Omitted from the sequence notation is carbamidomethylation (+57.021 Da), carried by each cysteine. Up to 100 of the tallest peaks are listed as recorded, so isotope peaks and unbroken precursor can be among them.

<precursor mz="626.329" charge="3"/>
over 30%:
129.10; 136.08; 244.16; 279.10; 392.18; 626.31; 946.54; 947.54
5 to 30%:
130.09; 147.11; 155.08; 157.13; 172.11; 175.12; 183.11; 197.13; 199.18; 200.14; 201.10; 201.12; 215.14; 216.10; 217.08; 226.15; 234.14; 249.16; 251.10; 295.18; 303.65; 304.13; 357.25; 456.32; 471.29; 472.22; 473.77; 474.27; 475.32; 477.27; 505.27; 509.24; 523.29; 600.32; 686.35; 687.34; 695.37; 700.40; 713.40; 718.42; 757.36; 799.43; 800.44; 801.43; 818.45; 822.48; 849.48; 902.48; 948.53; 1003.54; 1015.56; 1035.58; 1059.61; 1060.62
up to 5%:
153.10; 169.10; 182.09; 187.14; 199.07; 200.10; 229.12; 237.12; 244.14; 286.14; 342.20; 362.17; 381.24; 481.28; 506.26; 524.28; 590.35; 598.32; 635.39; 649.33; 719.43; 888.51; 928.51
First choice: EIKQM[Oxidation]EVDGIFDVLPK (high)
Calculated monoisotopic mass: 1875.9652 Da | Matched intensity: 19% | Neutral mass: 1875.965 Da | Stretches of unproven order: E1-V7, G9-I10, F11-D12
What each peak is: y1-H2O (129.10), y2 (244.16), a2 (215.14), y1 (147.11), y6 (718.42), b6-H2O (757.36), y1-NH3 (130.09), y9 (1003.54), y6-H2O (700.40), y3 (357.25), y2-H2O (226.15), y4 (456.32), y6 M+1 (719.43), y8 (888.51), b4-H2O (481.28)
Likely interfering peptide: QALIDYLIPMKDKLSK (3+, m/z 626.03): b2 (200.10), y2 (234.14), y4 (475.32), y5 (590.35), y7 (849.48), y8 (946.54), y9 (1059.61)

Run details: The sample originates from Streptococcus mutans serotype C. enzyme=trypsin. MS/MS acquired on Q Exactive HF.